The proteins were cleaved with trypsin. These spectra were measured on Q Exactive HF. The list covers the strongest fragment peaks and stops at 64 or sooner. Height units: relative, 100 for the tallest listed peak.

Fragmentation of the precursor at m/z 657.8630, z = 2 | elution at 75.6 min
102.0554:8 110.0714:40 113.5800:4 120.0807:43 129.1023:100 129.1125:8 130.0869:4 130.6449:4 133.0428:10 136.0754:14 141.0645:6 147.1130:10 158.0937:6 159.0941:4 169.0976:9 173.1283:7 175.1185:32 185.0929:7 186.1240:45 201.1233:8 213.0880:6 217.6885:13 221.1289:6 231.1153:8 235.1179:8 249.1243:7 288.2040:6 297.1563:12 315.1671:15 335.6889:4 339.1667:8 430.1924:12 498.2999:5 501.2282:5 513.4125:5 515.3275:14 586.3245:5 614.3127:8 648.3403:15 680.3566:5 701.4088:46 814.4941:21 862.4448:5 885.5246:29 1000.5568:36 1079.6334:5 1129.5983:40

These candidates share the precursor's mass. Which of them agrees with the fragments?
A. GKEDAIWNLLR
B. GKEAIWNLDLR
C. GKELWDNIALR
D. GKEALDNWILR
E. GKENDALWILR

A, that is, GKEDAIWNLLR. A count of matched b and y ions gives 13 for A, 6 for B, 6 for C, 8 for D and 6 for E.

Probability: 0.99
Peak identities: {"immonium E": 102.0554, "immonium R": 129.1125, "y_1-NH3": 158.0937, "immonium W": 159.0941, "b_2-NH3": 169.0976, "y_1": 175.1185, "b_2": 186.1240, "y_2": 288.2040, "b_3-H2O": 297.1563, "b_3": 315.1671, "b_4": 430.1924, "y_4-NH3": 498.2999, "b_5": 501.2282, "y_4": 515.3275, "b_6": 614.3127, "y_5": 701.4088, "y_6": 814.4941, "y_7": 885.5246, "y_8": 1000.5568, "y_9": 1129.5983}